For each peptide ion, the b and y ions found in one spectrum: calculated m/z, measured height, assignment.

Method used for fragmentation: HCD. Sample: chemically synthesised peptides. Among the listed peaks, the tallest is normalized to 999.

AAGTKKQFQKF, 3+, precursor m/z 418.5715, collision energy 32
143.081	829	b2
166.086	482	y1
285.158	40	y4++
294.181	999	y2
416.737	91	b8++
422.240	107	y3
477.282	222	y7++
527.806	201	y8++
556.317	976	y9++
569.308	228	y4
591.835	617	y10++
697.367	131	y5
825.462	420	y6
953.557	135	y7

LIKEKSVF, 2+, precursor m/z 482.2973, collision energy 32
166.086	392	y1
227.175	175	b2
265.155	40	y2
350.224	21	b6++
355.270	14	b3
369.213	260	y6++
399.758	50	b7++
425.755	158	y7++
480.282	179	y4
484.313	61	b4
609.324	211	y5
612.408	32	b5
699.440	48	b6
737.419	999	y6
798.508	53	b7
850.503	151	y7

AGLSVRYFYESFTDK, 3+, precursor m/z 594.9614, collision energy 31
129.066	88	b2
147.113	521	y1
242.150	279	b3
262.140	211	y2
363.187	174	y3
510.256	83	y4
597.288	250	y5
726.330	145	y6
727.851	195	y11++
771.367	999	y12++
827.909	258	y13++
856.420	443	y14++
889.394	86	y7

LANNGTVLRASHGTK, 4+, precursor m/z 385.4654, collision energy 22
147.113	88	y1
185.128	402	b2
299.171	30	b3
305.182	30	y3
357.209	28	y10+++
376.216	100	y11+++
378.709	38	y7++
414.230	83	y12+++
435.251	174	y8++
452.244	480	y13+++
475.923	365	y14+++
484.785	455	y9++
535.309	202	y10++
563.820	999	y11++
600.310	68	y6
620.841	826	y12++
677.863	130	y13++

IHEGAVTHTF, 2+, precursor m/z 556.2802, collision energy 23
166.086	63	y1
251.150	875	b2
267.134	204	y2
380.193	321	b3
404.193	88	y3
423.217	242	b8++
437.214	33	b4
473.741	722	b9++
499.738	925	y9++
505.241	101	y4
508.251	75	b5
604.309	61	y5
607.320	95	b6
675.346	27	y6
708.367	71	b7
732.367	353	y7
845.426	138	b8
861.410	999	y8
998.469	20	y9

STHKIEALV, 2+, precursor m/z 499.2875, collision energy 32
118.086	505	y1
189.087	159	b2
231.170	381	y2
284.166	41	b5++
302.207	12	y3
326.146	244	b3
348.687	74	b6++
384.206	534	b7++
405.248	200	y7++
431.250	32	y4
440.748	329	b8++
454.241	302	b4
455.771	39	y8++
567.325	357	b5
672.429	101	y6
696.367	362	b6
767.405	999	b7
809.488	146	y7
880.489	303	b8

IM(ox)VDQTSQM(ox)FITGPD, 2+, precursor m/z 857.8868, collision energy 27
134.045	22	y1
231.098	999	y2
261.127	70	b2
288.119	446	y3
389.167	394	y4
502.251	48	y5
704.328	28	b6
919.419	49	b8
1066.454	92	b9
1213.523	111	b10
1326.607	53	b11

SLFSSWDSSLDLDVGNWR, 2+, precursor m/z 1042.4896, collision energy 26
175.119	224	y1
201.123	284	b2
348.192	324	b3
361.198	242	y2
435.224	183	b4
475.241	172	y3
522.256	136	b5
532.263	999	y4
631.331	682	y5
708.335	97	b6
746.358	717	y6
781.865	103	y13++
823.362	242	b7
859.442	424	y7
868.897	99	y15++
910.394	128	b8
942.432	465	y16++
974.469	947	y8
997.426	112	b9
1087.553	404	y9
1174.585	561	y10
1225.537	127	b11
1261.617	721	y11
1338.621	45	b12
1376.644	925	y12
1453.648	49	b13
1552.717	40	b14
1562.723	366	y13
1649.755	99	y14
1736.787	46	y15

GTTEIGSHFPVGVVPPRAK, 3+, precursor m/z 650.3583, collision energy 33
147.113	21	y1
159.076	42	b2
284.682	232	y5++
334.216	14	y6++
389.167	56	b4
471.304	128	y4
502.251	13	b5
510.322	45	y10++
568.357	999	y5
592.291	13	b12++
641.825	13	b13++
667.425	221	y6
724.412	67	y14++
766.493	21	y7
780.954	116	y15++
783.363	51	b8
823.515	303	y8
845.475	21	y16++
895.999	72	y17++
922.583	51	y9
930.432	145	b9
1019.636	328	y10
1126.553	44	b11
1166.704	46	y11
1183.574	115	b12
1282.643	94	b13

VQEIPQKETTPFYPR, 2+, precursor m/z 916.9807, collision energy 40
175.119	86	y1
228.134	999	b2
272.172	161	y2
357.177	566	b3
435.235	51	y3
582.303	22	y4
679.356	310	y5
682.354	19	y11++
780.404	102	y6
881.452	227	y7
1010.494	235	y8
1138.589	175	y9
1266.648	70	y10
1363.700	619	y11
1476.785	30	y12
1561.790	7	b13
1605.827	26	y13

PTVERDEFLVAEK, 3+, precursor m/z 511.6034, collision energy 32
147.113	470	y1
199.108	146	b2
276.155	105	y2
298.176	36	b3
347.193	213	y3
349.677	34	b6++
414.198	44	b7++
446.261	105	y4
487.733	147	b8++
544.275	154	b9++
553.796	40	y9++
583.320	40	b5
593.809	46	b10++
618.317	103	y10++
667.851	546	y11++
706.413	44	y6
718.375	999	y12++
827.389	48	b7
974.458	127	b8
1087.542	135	b9

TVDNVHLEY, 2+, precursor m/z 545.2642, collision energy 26
182.081	239	y1
201.123	378	b2
311.124	79	y2
316.150	38	b3
390.206	6	b7++
424.208	45	y3
430.193	13	b4
445.206	5	y7++
494.740	32	y8++
529.262	14	b5
561.267	127	y4
660.335	35	y5
666.321	18	b6
774.378	81	y6
889.405	999	y7
908.447	64	b8
988.473	47	y8